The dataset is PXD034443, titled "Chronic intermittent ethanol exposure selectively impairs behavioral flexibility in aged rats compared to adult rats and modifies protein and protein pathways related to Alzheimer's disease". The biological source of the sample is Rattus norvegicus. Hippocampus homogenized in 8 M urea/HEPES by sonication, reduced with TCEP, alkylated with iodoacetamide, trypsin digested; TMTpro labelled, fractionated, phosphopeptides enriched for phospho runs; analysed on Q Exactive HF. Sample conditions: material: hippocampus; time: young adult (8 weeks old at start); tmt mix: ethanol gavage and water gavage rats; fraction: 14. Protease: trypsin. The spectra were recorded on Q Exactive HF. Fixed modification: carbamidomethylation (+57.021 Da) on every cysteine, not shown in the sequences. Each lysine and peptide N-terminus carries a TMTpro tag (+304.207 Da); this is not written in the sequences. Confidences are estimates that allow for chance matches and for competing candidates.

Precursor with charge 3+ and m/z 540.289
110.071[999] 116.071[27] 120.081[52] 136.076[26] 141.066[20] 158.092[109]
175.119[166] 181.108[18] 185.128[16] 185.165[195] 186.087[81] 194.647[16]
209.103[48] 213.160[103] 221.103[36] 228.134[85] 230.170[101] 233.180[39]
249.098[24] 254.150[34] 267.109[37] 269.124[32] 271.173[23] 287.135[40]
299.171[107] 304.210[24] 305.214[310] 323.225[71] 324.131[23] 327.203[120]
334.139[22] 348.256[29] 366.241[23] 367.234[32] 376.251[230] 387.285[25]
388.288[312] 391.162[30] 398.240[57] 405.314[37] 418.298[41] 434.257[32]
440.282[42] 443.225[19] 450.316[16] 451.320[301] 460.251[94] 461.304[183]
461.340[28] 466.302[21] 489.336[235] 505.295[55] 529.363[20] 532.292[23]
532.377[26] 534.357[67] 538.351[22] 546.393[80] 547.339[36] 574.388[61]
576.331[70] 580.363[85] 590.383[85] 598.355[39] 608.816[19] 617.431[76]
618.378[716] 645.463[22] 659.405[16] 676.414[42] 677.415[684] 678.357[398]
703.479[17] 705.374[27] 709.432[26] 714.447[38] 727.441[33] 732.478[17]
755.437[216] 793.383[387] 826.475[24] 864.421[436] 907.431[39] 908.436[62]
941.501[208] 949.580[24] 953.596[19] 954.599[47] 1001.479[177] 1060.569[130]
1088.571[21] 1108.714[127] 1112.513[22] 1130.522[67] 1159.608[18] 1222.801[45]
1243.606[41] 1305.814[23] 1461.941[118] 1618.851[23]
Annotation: 175.119: y(1); 460.251: y(4); 678.357: y(6); 793.383: y(7); 864.421: y(8); 1001.479: y(9); 1130.522: y(10); 1243.606: y(11); 376.251: b(1); 489.336: b(2); 618.378: b(3); 755.437: b(4); 826.475: b(5); 941.501: b(6); 1088.571: b(7); 1159.608: b(8); 608.816: b(9) 2+; 158.092: y(1)-NH3; 287.135: y(2)-NH3; 443.225: y(4)-NH3; 1112.513: y(10)-H2O; 348.256: a(1); 461.340: a(2); 590.383: a(3); 727.441: a(4); 1060.569: a(7); 1618.851: parent; 181.108: int. HA-CO; 209.103: int. HA; 228.134: int. AGV; 249.098: int. EH-H2O; 267.109: int. EH; 324.131: int. HAD; 334.139: int. ADF; 391.162: int. DFAG; 110.071: imm. H; 120.081: imm. F; 305.214: whole tag
Proposed sequence: AIEHADFAGVER
Chance of being right: 0.99
Not ruled out: none found
PTMs: only the fixed ones | Calculated monoisotopic mass: 1617.8436 Da | Intensity explained: 57% | Cleavages seen: 10 of 11 | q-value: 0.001 | Source protein: T-complex protein 1 subunit beta (Cct2, Q5XIM9) | Position in protein: 311-322 | Organism: Rattus norvegicus | Neutral mass: 1617.845 Da | Order taken from the database: V10-E11